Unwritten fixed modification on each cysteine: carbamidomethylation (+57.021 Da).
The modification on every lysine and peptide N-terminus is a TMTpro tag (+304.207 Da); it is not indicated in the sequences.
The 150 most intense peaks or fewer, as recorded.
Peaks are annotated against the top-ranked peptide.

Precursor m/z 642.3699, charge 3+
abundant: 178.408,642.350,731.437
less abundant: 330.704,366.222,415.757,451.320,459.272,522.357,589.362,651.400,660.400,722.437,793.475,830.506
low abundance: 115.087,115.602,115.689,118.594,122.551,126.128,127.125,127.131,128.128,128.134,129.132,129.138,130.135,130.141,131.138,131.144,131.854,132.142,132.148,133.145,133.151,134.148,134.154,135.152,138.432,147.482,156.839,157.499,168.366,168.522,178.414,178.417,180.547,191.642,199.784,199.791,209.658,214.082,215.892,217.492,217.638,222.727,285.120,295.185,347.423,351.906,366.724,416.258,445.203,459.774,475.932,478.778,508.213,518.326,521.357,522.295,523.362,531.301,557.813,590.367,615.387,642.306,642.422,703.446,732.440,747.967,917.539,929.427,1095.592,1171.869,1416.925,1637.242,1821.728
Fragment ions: {"451.320": "y1", "522.357": "y2", "651.400": "y3", "722.437": "y4", "793.475": "y5", "1095.592": "y9", "518.326": "b3", "589.362": "b4", "660.400": "b5", "731.437": "b6", "830.506": "b7", "917.539": "b8", "703.446": "a6", "126.128": "reporter", "127.125": "reporter", "127.131": "reporter", "128.128": "reporter", "128.134": "reporter", "129.132": "reporter", "129.138": "reporter", "130.135": "reporter", "130.141": "reporter", "131.138": "reporter", "131.144": "reporter", "132.142": "reporter", "132.148": "reporter", "133.145": "reporter", "133.151": "reporter", "134.148": "reporter", "134.154": "reporter", "135.152": "reporter", "523.362": "y2 13C", "590.367": "b4 13C", "732.440": "b6 13C"}
Leading candidate: AAAAAAVSGSAAAEAK [0.99]
Mods: only the fixed ones | Precursor error: +0.2 ppm | Matched intensity: 36% | Bonds covered: 11 of 15 | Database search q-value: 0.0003 | Taxon: Homo sapiens | Specificity: one end was not made by the enzyme | Order taken from the database: A1-A3, G9-A11

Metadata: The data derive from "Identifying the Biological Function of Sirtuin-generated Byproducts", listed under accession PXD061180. The material is from Homo sapiens. Experimental condition: strain: HCT116; material: cell lysate; extract: soluble fraction after 48-58 °C heat gradient; multiplexed treatments: water control, O-acetyl-ADP-ribose, ADP-ribose, nicotinamide, NAD, AMP (1 mM each). Proteolysis was carried out with trypsin. The spectra come from Orbitrap Fusion Lumos, and fragmentation was by HCD.